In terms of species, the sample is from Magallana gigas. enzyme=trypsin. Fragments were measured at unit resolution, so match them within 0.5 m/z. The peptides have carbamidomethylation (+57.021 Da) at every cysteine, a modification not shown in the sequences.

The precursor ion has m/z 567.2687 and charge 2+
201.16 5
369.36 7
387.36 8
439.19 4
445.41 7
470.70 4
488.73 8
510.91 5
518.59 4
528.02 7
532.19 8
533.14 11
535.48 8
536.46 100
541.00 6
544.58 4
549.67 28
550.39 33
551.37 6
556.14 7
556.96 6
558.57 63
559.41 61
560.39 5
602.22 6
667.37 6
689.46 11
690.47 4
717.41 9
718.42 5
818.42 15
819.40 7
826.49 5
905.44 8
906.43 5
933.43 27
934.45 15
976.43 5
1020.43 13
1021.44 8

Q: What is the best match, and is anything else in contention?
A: {"ISDEDEALNK": "confident"}

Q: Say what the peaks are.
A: b2+ = 201.16, y9++ = 510.91, prec-H2O++ = 558.57, y6+ or b6+ = 689.46, y7+ = 818.42, y7+ iso1 = 819.40, y8+ = 933.43, y8+ iso1 = 934.45, y9+ = 1020.43, y9+ iso1 = 1021.44

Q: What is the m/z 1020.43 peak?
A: That's y9+ at m/z 1020.43, in other words the last 9 residues (SDEDEALNK), charge 1+.

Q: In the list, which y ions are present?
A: y7, y8 and y9.

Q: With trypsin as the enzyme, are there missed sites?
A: Zero.

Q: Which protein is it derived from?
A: Lethal(2) giant larvae-like protein 1 (CGI_10007347, K1PU46), residues 1626 to 1635; number of other genes with the same peptide: 3.